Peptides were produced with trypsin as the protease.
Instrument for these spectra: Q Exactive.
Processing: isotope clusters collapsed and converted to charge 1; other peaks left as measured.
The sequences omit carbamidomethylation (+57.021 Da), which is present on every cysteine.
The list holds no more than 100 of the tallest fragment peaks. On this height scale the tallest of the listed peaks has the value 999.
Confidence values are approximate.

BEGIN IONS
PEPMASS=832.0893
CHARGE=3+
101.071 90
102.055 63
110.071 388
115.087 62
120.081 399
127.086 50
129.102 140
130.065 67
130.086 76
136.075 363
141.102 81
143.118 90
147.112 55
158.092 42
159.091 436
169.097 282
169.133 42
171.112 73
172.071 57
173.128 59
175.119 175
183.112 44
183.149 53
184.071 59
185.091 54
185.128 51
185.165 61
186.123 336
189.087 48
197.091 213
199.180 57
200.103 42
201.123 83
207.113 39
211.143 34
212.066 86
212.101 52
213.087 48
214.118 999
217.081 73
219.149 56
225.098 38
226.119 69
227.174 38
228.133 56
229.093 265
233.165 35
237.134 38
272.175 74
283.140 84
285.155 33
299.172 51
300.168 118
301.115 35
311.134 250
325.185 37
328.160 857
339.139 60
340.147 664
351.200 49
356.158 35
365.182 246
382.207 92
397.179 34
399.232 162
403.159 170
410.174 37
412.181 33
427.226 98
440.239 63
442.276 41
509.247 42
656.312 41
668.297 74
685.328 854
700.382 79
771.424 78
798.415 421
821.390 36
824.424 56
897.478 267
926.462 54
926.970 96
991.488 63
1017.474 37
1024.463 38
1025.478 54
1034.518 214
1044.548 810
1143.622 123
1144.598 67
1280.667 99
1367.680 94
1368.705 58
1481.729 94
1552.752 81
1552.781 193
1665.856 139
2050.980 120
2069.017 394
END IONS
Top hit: VNNVSEWIANSHVFVLPSYYR (0.99)
Precursor error: +0.8 ppm; Bond coverage: 13 of 20; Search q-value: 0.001; Precursor neutral mass: 2493.246 Da; Specificity: one end was not made by the enzyme; Residues whose order the peaks leave open: V1-N2, S5-W7, N10-S11, P17-Y20
Assignments:
m/z 102.055: imm(E)
m/z 110.071: imm(H)
m/z 120.081: imm(F)
m/z 136.075: imm(Y)
m/z 158.092: y1-NH3
m/z 159.091: imm(W)
m/z 175.119: y1
m/z 183.149: int LP-CO
m/z 185.091: int PS
m/z 185.128: int IA
m/z 186.123: a2
m/z 189.087: int SE-CO
m/z 197.091: b2-NH3
m/z 211.143: int LP
m/z 214.118: b2
m/z 217.081: int SE
m/z 225.098: int SH
m/z 229.093: int NN
m/z 237.134: int HV
m/z 299.172: int IAN
m/z 300.168: a3
m/z 311.134: b3-NH3
m/z 328.160: b3
m/z 339.139: int NSH
m/z 399.232: a4
m/z 403.159: int SEW
m/z 410.174: int ANSH
m/z 427.226: b4
m/z 440.239: y7-H2O++
m/z 668.297: y5-NH3
m/z 685.328: y5
m/z 798.415: y6
m/z 824.424: y14-H2O++
m/z 897.478: y7
m/z 1034.518: y17++
m/z 1044.548: y8
m/z 1143.622: y9
m/z 1280.667: y10
m/z 1481.729: y12
m/z 1552.781: y13
m/z 1665.856: y14
m/z 2050.980: y17-NH3